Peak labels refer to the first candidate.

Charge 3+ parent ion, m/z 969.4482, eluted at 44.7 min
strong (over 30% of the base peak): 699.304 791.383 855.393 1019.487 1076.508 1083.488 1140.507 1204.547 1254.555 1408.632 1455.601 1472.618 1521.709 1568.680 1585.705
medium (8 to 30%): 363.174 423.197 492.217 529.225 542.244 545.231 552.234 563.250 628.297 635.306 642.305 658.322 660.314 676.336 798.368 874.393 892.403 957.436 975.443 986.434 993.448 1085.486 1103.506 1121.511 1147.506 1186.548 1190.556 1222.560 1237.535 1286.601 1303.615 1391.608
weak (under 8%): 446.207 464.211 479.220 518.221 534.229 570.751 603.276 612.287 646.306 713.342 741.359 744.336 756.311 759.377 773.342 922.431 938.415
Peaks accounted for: y13 = 1585.705 | y10 = 1140.507 | y9 = 1083.488 | y12-NH3 = 1455.601 | y12 = 1472.618 | y7 = 855.393 | y5 = 699.304 | y11 = 1254.555 | y13-CH4SO = 1521.709 | b11-H2O = 1204.547 | y13-NH3 = 1568.680 | y9-CH4SO = 1019.487 | y10-CH4SO = 1076.508 | y11-CH4SO = 1190.556 | y4 = 552.234 | b5 = 563.250 | y9 2+ = 542.244 | y16 2+ = 957.436 | y5-CH4SO = 635.306 | b12-H2O = 1303.615 | b9-H2O = 975.443 | y3 = 423.197 | b6 = 676.336 | y8 = 986.434 | b8 = 892.403 | y6 = 798.368 | y11-NH3 = 1237.535 | b4 = 492.217 | b5-H2O = 545.231 | b6-H2O = 658.322 | b10 = 1121.511 | b9 = 993.448 | b11 = 1222.560 | b10-H2O = 1103.506 | b8-H2O = 874.393 | y8-CH4SO = 922.431 | y10 2+ = 570.751 | b7-H2O = 773.342 | y4-H2O = 534.229 | a4 = 464.211 | int IW(+31.99)N = 446.207
Likeliest peptide: TFNEALDTTQTVIW(+31.99)NGPMGVFEM(+15.99)EK, 0.90
Mass error: +2.7 ppm; Share of listed intensity explained: 82%; Bonds covered: 18 of 24; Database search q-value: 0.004; Source protein: Phosphoglycerate kinase 1, chloroplastic (PGK1, Q9LD57); Location: 382-406; Measured neutral mass: 2905.323 Da

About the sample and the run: Species sampled: Arabidopsis thaliana. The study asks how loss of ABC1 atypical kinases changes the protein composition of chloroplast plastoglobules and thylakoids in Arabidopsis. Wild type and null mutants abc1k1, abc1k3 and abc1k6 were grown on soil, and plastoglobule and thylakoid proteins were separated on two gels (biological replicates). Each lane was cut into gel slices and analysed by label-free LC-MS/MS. The sample: strain: Col-0; time: 2.5 weeks growth; medium: soil, 16 hour photoperiod. Proteins were proteolysed with trypsin. Data acquired on Q Exactive.